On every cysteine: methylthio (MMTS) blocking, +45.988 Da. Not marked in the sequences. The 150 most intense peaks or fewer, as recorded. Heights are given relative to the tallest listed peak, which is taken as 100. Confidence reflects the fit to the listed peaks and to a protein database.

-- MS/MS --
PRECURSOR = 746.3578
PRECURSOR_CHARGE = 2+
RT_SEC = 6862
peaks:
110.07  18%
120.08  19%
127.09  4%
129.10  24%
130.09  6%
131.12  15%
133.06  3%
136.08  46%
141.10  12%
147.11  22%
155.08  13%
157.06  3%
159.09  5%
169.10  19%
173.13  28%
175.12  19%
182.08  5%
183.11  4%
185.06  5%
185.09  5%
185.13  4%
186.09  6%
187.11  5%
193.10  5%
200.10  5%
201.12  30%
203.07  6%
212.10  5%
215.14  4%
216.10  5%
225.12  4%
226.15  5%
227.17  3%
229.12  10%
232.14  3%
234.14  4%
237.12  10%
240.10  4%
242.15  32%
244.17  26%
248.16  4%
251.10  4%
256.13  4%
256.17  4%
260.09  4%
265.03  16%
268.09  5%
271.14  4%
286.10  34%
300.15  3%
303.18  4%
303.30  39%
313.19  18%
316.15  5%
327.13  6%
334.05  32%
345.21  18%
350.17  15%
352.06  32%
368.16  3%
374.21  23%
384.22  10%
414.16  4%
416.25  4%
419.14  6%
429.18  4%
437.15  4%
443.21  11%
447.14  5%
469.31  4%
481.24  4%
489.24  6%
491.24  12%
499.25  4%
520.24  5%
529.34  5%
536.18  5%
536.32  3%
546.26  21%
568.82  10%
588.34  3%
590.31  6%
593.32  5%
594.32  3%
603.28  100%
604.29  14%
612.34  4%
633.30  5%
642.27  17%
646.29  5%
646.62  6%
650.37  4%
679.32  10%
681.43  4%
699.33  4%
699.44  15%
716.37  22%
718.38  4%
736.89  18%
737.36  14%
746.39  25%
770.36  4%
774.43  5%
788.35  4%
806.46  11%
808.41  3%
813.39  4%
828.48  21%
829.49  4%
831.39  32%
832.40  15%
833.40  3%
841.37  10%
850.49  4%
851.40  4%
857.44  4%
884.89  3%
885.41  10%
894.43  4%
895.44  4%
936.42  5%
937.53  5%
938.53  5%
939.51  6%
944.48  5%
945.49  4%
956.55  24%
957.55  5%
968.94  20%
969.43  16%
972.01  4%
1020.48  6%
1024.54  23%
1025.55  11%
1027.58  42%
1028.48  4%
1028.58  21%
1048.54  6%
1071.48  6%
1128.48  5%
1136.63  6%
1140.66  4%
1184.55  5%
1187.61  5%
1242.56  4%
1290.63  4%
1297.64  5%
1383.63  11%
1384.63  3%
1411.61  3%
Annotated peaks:
147.11,y1
244.17,y2
345.21,y3
416.25,y4
529.34,y5
699.44,y7
828.48,y8
956.55,y9
1027.58,y10
1140.66,y11
265.03,b2
352.06,b3
536.18,b5
129.10,y1-18
130.09,y1-17
226.15,y2-18
681.43,y7-18
938.53,y9-18
939.51,y9-17
334.05,b3-18
447.14,b4-18
737.36,precursor-18(2+)
300.15,int. EGL
313.19,int. LAQ
316.15,int. DSL
829.49,y8 iso1
957.55,y9 iso1
1028.58,y10 iso1
Best hit: CDSLAQEGLLATPK, very likely
Mods: only the fixed ones
Molecular formula: C62H106N16O22S2
Calculated mass: 1490.7109 Da
Explained intensity: 25%
From protein: Chromosome alignment-maintaining phosphoprotein 1 (Champ1, Q8K327)

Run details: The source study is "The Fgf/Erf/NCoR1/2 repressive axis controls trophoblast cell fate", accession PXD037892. The sample is from Mus musculus. Experimental condition: strain: TSGFP trophoblast stem cell line; material: trophoblast stem cells; genotype: Tbl1x-3xFlag overexpression; treatment: PD0325901; dose: 3 µM; extract: anti-FLAG co-immunoprecipitation of nuclear extract, on-bead digest; method: Q Exactive HF. Digestion of the proteins employed trypsin. Frag. method: HCD.